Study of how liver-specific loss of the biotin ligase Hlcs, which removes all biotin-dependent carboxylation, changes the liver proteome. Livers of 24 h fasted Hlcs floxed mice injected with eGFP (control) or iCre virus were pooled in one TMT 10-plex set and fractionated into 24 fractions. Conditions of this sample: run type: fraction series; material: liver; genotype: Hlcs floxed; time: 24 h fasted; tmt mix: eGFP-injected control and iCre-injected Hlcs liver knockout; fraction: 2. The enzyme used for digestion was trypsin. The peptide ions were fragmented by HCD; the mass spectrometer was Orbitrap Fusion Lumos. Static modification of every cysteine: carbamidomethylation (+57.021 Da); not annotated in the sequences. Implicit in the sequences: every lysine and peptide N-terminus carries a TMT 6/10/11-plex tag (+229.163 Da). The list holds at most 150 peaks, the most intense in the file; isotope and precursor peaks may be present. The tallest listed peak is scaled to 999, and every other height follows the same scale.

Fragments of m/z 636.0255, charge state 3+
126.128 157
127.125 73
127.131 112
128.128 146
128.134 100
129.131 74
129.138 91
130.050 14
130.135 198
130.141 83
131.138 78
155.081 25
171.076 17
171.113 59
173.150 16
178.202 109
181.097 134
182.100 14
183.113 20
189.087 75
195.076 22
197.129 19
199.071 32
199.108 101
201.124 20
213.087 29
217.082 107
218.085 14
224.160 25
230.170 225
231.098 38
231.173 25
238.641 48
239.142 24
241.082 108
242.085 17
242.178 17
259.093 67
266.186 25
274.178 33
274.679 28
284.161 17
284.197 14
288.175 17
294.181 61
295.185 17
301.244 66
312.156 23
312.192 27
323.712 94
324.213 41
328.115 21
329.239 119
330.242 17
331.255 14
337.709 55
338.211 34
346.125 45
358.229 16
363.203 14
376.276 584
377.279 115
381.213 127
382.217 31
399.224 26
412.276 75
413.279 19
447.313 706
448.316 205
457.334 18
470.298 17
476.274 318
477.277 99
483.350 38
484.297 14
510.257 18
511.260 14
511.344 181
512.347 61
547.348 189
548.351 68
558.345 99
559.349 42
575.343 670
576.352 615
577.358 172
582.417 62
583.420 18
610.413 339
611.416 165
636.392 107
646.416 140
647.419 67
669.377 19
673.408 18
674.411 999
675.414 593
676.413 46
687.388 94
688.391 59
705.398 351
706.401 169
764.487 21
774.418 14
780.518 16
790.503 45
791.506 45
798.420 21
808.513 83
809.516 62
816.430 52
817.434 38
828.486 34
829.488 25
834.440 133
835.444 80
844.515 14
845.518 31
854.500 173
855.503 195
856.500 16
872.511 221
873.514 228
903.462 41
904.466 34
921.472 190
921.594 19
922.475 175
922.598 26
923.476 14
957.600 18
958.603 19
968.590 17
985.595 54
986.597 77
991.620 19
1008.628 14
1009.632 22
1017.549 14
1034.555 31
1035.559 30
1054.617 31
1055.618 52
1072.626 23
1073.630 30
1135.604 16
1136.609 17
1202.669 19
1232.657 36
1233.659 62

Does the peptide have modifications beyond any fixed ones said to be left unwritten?
Yes, the peptide carries oxidation on M2.

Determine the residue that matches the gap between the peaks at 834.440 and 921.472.
They sit 87.032 apart, and that matches serine (S) (residue mass 87.032).

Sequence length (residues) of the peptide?
Peptide length = 13 residues.

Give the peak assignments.
376.276,y1 +K
447.313,y2 +A
224.160,y2^2
705.398,y4 +EE
834.440,y5 +E
921.472,y6 +S
1034.555,y7 +L
1135.604,y8 +T
1232.657,y9 +P
329.239,b1 +V
476.274,b2 +M[+15.9949]
575.343,b3 +V
674.411,b4 +V
872.511,b6 +PT
985.595,b7 +L
1072.626,b8 +S
558.345,y3-18
687.388,y4-18
816.430,y5-18
903.462,y6-18
412.276,b2-64
511.344,b3-64
610.413,b4-64
808.513,b6-64
854.500,b6-18
921.594,b7-64
1008.628,b8-64
1054.617,b8-18
301.244,a1
547.348,a3
646.416,a4
844.515,a6
957.600,a7
171.113,internal-PT-28
181.097,internal-PT-18
183.113,internal-LS-18
189.087,internal-SE-28
197.129,internal-VP
199.071,internal-SE-18
199.108,internal-PT
201.124,internal-LS
217.082,internal-SE
231.098,internal-EE-28
241.082,internal-EE-18
259.093,internal-EE
294.181,internal-PTL-18
312.192,internal-PTL
328.115,internal-SEE-18
346.125,internal-SEE
399.224,internal-PTLS
230.170,tag ion
126.128,tag reporter
127.125,tag reporter
127.131,tag reporter
128.128,tag reporter
128.134,tag reporter
129.131,tag reporter
129.138,tag reporter
130.135,tag reporter
130.141,tag reporter
131.138,tag reporter
182.100,internal-PT-18 M+1
218.085,internal-SE M+1
231.173,tag ion M+1
242.085,internal-EE-18 M+1
295.185,internal-PTL-18 M+1
330.242,b1 M+1
377.279,y1 M+1
413.279,b2-64 M+1
448.316,y2 M+1
477.277,b2 M+1
512.347,b3-64 M+1
548.351,a3 M+1
559.349,y3-18 M+1
611.416,b4-64 M+1
647.419,a4 M+1
675.414,b4 M+1
676.413,b4 M+2
688.391,y4-18 M+1
706.401,y4 M+1
809.516,b6-64 M+1
817.434,y5-18 M+1
835.444,y5 M+1
873.514,b6 M+1
904.466,y6-18 M+1
922.475,y6 M+1
923.476,y6 M+2
958.603,a7 M+1
1035.559,y7 M+1
1136.609,y8 M+1

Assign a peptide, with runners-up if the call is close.
VM[+15.9949]VVPTLSEEEAK (99%)

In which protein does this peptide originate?
Peroxiredoxin-6 (Prdx6, O08709), residues 187 to 199.